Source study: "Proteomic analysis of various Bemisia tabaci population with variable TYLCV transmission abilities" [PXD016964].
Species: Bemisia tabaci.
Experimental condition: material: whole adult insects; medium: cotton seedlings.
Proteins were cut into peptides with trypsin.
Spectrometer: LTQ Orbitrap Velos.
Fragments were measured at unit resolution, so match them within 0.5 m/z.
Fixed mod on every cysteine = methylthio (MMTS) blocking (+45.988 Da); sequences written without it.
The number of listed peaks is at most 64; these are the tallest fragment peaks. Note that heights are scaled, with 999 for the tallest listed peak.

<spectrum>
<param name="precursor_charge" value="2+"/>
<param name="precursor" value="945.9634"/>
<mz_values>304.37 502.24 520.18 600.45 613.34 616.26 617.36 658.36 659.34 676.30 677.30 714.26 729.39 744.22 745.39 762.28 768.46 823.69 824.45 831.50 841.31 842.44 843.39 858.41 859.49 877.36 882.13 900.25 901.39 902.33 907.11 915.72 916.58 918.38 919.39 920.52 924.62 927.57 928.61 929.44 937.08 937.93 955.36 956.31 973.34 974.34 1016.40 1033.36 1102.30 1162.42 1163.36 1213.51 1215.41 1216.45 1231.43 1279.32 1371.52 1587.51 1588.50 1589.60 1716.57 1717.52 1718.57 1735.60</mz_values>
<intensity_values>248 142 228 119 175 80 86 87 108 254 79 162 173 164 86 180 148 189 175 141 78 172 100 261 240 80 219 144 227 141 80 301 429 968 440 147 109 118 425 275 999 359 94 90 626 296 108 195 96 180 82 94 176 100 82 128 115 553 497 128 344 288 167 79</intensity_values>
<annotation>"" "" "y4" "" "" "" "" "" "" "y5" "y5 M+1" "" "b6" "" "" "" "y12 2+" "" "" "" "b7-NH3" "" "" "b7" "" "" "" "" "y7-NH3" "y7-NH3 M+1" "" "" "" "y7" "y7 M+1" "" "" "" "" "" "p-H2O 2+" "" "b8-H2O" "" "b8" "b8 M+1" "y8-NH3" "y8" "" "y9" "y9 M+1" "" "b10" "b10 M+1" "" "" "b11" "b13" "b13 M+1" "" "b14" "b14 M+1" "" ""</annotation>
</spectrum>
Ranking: {"KVQMIEEDLERSEER": 0.99}
Modified residues: none | Calculated mass: 1889.9153 Da | Precursor error: -1.6 ppm | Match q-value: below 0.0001 | Observed mass: 1889.912 Da | Order not shown by the fragments: K1-Q3, M4-E6, L9-E10, S12-E13